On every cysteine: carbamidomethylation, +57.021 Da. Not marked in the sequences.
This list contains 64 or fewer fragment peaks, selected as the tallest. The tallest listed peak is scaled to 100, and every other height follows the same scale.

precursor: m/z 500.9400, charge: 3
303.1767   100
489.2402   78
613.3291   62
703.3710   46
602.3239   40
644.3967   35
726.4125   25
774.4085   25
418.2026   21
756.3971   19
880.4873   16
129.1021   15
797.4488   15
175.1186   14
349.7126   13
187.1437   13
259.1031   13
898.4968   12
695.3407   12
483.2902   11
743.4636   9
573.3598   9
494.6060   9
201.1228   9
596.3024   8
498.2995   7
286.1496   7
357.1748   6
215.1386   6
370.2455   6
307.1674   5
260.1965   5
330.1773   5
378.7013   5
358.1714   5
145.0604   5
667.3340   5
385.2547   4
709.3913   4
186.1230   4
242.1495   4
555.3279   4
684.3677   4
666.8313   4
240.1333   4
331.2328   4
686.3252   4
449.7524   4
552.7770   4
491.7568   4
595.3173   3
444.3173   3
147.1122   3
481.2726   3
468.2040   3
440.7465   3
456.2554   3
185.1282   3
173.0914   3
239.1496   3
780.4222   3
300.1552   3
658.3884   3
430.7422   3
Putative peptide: KQLQDIATLADQR as its M+1 isotope (good, 90%)
Chemical formula: C63H110N20O22; Matched intensity: 74%; Backbone bonds with an ion: 10 of 12; Protein match: Importin-7 (IPO7, O95373); Precursor neutral mass: 1499.798 Da (M+1 peak)
Fragment assignments:
173.0914: AT internal
175.1186: y1
185.1282: IA internal
187.1437: TL-CO internal
215.1386: TL internal
239.1496: b2-H2O
240.1333: b2-NH3
242.1495: QL internal
286.1496: y2-NH3
300.1552: DIA internal
303.1767: y2
307.1674: b5++
357.1748: LQD internal
370.2455: b3
378.7013: y7-H2O++
418.2026: y3
440.7465: b8-H2O++
449.7524: b8++
481.2726: b4-NH3
489.2402: y4
494.6060: p-H2O+++
498.2995: b4
595.3173: b5-H2O
596.3024: b5-NH3
602.3239: y5
613.3291: b5
703.3710: y6
709.3913: b6-NH3
726.4125: b6
756.3971: y7-H2O
774.4085: y7
780.4222: b7-NH3
797.4488: b7
880.4873: b8-H2O
898.4968: b8

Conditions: The specimen is from Homo sapiens. Peptides were generated by digestion with trypsin. Fragmentation type: HCD.